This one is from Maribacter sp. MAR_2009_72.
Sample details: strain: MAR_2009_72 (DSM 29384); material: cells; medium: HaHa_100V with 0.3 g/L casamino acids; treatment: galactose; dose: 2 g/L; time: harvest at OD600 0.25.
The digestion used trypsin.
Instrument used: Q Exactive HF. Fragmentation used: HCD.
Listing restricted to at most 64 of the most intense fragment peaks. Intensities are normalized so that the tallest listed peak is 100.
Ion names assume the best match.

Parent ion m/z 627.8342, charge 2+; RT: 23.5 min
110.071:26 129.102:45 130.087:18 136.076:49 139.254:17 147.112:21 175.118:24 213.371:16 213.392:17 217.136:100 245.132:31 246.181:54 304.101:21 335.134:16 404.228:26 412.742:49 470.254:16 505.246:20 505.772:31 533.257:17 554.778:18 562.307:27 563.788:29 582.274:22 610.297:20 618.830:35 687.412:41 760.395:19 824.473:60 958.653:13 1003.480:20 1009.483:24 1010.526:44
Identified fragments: {"147.11": "y_1+ +K", "246.18": "y_2+ +V", "687.41": "y_6+", "824.47": "y_7+ +H", "412.74": "y_7++", "470.25": "y_8++ +D", "1010.53": "y_9+ +A", "505.77": "y_9++", "562.31": "y_10++ +L", "245.13": "b_2+ +ML", "1009.48": "b_9+", "505.25": "b_9++", "554.78": "b_10++ +V", "129.10": "y_1-H2O+", "130.09": "y_1-NH3+", "404.23": "y_7-NH3++", "217.14": "a_2+", "618.83": "p-H2O++", "110.07": "immonium H"}
Peptide candidates:
1) MLADHGIRDVK - confident, 99%
Calculated monoisotopic mass: 1253.6550 Da
Backbone bonds with an ion: 7 of 10
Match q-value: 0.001
Observed mass: 1253.654 Da
Order not fixed by the main ion series: G6-D9